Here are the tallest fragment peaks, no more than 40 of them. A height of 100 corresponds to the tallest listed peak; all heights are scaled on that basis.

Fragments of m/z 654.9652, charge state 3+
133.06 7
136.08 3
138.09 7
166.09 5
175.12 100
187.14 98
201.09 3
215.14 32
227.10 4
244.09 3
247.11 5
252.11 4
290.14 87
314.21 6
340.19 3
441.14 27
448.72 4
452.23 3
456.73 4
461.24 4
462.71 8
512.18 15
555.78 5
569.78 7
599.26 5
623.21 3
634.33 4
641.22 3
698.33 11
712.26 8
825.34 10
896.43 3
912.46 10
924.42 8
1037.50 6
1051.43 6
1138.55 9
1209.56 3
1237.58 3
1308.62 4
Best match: TIVM[Oxidation]VTHNPELAEAC[Trioxidation]DR
Estimated confidence: probable
Close rivals: nothing close
Mods: oxidation on M4 and trioxidation on C15
Chemical formula: C79H131N23O31S2
Precursor error: -4.3 ppm
Source protein: ABC efflux transporter, ATP-binding protein (NVIE_028580, A0A060HVQ3)
Location: 215-231
Organism: Nitrososphaera viennensis
Neutral mass: 1961.874 Da
Fragment annotation: 175.12 = y(1), 187.14 = a(2), 201.09 = AE internal, 215.14 = b(2), 227.10 = PE internal, 247.11 = VM[Oxidation] internal, 252.11 = HN internal, 290.14 = y(2), 314.21 = b(3), 340.19 = PEL internal, 441.14 = y(3), 452.23 = VTHN internal, 456.73 = b(8)^2, 461.24 = b(4), 512.18 = y(4), 569.78 = b(10)^2, 623.21 = y(5)-H2O, 641.22 = y(5), 712.26 = y(6), 825.34 = y(7), 912.46 = b(8), 1051.43 = y(9), 1138.55 = b(10)

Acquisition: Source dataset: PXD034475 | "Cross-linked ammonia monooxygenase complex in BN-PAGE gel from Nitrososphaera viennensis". The sample was obtained from Nitrososphaera viennensis EN76. Conditions of this sample: strain: EN76; material: membrane protein complex (ammonia monooxygenase band); treatment: DSSO cross-linking; medium: freshwater medium with ammonium chloride and pyruvate, continuous culture; extract: DDM membrane extract, BN-PAGE band 7. Digestion: trypsin. Instrument: Q Exactive HF; fragmentation: HCD.